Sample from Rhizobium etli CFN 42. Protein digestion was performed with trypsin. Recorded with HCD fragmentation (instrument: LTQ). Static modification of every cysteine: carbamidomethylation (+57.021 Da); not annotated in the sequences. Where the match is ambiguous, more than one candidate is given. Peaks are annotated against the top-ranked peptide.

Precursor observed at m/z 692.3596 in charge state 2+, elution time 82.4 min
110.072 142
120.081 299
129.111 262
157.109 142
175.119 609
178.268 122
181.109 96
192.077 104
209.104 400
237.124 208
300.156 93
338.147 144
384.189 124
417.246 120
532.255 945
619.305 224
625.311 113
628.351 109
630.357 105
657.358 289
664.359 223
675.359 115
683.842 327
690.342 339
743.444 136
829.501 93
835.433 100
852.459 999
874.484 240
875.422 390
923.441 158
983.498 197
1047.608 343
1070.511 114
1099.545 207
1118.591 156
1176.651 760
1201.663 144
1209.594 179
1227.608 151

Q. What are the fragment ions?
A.
175.119  y1
532.255  y4
1099.545  y9
1227.608  y10
852.459  b7
983.498  b8
1209.594  b10
157.109  y1-H2O
384.189  y3-NH3
835.433  b7-NH3
683.842  precursor-NH3++

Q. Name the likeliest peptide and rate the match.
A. RQPLELDMPER
Certainty: confident
Next best: none

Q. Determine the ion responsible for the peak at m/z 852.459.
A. It is b7 at m/z 852.459: the first 7 residues (RQPLELD), charge 1+.

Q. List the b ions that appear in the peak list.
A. b7, b8 and b10.